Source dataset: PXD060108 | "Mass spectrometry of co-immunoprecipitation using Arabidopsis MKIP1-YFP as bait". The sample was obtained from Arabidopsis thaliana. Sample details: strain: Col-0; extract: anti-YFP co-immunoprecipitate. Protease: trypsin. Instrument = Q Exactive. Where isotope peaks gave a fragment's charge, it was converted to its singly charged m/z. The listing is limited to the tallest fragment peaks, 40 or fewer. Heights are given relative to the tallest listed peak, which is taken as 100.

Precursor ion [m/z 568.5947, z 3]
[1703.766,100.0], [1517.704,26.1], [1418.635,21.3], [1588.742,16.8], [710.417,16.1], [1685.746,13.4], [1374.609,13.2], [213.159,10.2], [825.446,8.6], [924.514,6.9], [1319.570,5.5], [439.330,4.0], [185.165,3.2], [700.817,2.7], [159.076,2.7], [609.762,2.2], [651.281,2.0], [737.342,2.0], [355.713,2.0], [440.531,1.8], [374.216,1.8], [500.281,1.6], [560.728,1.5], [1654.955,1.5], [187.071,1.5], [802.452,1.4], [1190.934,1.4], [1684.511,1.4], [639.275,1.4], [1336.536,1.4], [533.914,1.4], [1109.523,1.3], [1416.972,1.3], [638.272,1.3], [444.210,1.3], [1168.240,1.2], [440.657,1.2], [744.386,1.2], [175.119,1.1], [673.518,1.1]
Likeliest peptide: DAVVTVPAYFNDAQR and a calcium ion in place of two protons (+37.947 Da), position not fixed by the fragments (probable, 90%)
Observed mass: 1702.762 Da
What each peak is:
[1703.766,100.0] <precursor>, [1517.704,26.1] <y13>, [1418.635,21.3] <y12>, [1588.742,16.8] <y14>, [710.417,16.1] <none>, [1685.746,13.4] <none>, [1374.609,13.2] <none>, [213.159,10.2] <none>, [825.446,8.6] <none>, [924.514,6.9] <none>, [1319.570,5.5] <y11>, [439.330,4.0] <none>, [185.165,3.2] <none>, [700.817,2.7] <y12-H2O^2>, [159.076,2.7] <a2>, [609.762,2.2] <y10^2>, [651.281,2.0] <y11-H2O^2>, [737.342,2.0] <none>, [355.713,2.0] <none>, [440.531,1.8] <none>, [374.216,1.8] <y3>, [500.281,1.6] <none>, [560.728,1.5] <none>, [1654.955,1.5] <none>, [187.071,1.5] <b2>, [802.452,1.4] <none>, [1190.934,1.4] <none>, [1684.511,1.4] <none>, [639.275,1.4] <none>, [1336.536,1.4] <none>, [533.914,1.4] <none>, [1109.523,1.3] <none>, [1416.972,1.3] <none>, [638.272,1.3] <none>, [444.210,1.3] <none>, [1168.240,1.2] <none>, [440.657,1.2] <none>, [744.386,1.2] <none>, [175.119,1.1] <y1>, [673.518,1.1] <none>